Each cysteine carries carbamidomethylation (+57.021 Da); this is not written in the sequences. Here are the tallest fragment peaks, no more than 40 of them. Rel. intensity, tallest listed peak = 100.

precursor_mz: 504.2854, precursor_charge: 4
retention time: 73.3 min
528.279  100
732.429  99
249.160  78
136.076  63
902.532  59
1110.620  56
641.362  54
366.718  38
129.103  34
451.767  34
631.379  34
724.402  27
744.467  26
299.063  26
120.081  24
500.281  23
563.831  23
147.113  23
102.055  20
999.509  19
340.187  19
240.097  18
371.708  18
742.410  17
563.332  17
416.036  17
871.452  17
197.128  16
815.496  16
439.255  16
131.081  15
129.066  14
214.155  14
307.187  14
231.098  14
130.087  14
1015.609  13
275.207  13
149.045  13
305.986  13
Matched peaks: y1 +K (147.113), y2 +K (275.207), y5 +NEL (631.379), y6 +L (744.467), y7 +A (815.496), y8 +S (902.532), y8++ (451.767), y9 +I (1015.609), b4 (528.279), b5 +I (641.362), b6 +T (742.410), b6++ (371.708), b7 +E (871.452), b8 +Q (999.509), y1-H2O (129.103), y1-NH3 (130.087), y5-H2O++ (307.187), y10-H2O++ (563.332), y10-NH3++ (563.831), b6-H2O (724.402), a4 (500.281), int. TE (231.098), Imm-E (102.055)
Sequence: LREEITEQISALNELKK - almost certain, 99%
PTMs: none
Explained intensity: 54%
Protein: Formate acetyltransferase (plfB, Q189V5)
Protein positions: 208-224
Taxon: Clostridioides difficile
Order not shown by the fragments: L1-E4, N13-L15

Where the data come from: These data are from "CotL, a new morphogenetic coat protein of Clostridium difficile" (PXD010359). Organism: Clostridioides difficile 630. The sample: strain: 630; material: spores; extract: total spore proteins, urea 8 M. Digestion protease: trypsin. Peptides were fragmented with HCD and the spectra were recorded on Q Exactive HF.